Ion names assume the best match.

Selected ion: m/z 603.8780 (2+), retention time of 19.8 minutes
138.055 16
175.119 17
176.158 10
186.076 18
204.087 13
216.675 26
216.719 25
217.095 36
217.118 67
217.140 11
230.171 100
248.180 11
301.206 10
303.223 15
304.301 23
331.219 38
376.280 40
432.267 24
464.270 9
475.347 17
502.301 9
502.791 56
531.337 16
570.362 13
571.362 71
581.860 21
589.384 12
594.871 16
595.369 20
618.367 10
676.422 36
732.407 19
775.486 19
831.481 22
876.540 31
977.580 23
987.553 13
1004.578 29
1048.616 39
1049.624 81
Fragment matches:
y1 +K(tmt): 376.280
y2 +V: 475.347
y3 +N: 589.384
y4 +S: 676.422
y5 +V: 775.486
y6 +T: 876.540
b1 +(tmt)-T: 331.219
b2 +T: 432.267
b3 +V: 531.337
b4 +S: 618.367
b5 +N: 732.407
b6 +V: 831.481
a1: 303.223
precursor-H2O^2: 594.871
precursor-NH3^2: 595.369
tag ion: 230.171
Candidate: (tmt)-TTVSNVK(tmt)
Estimated confidence: firm, 99%
Modifications: a TMT 6/10/11-plex tag on the N-terminus and a TMT 6/10/11-plex tag on K7
Formula: C47[13C]8H97N11[15N]2O16
Theoretical neutral mass: 1205.7385 Da
Backbone bonds with an ion: 6 of 6
Protein's organism: Rattus norvegicus

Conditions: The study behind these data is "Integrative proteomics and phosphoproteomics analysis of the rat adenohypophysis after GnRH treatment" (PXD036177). The sample was obtained from Rattus norvegicus. Experimental condition: material: adenohypophysis; multiplexed conditions: negative control and GnRH (gonadorelin) treated. Proteins were subjected to digestion with trypsin. The mass spectrometer used was Q Exactive HF, with HCD as the fragmentation method.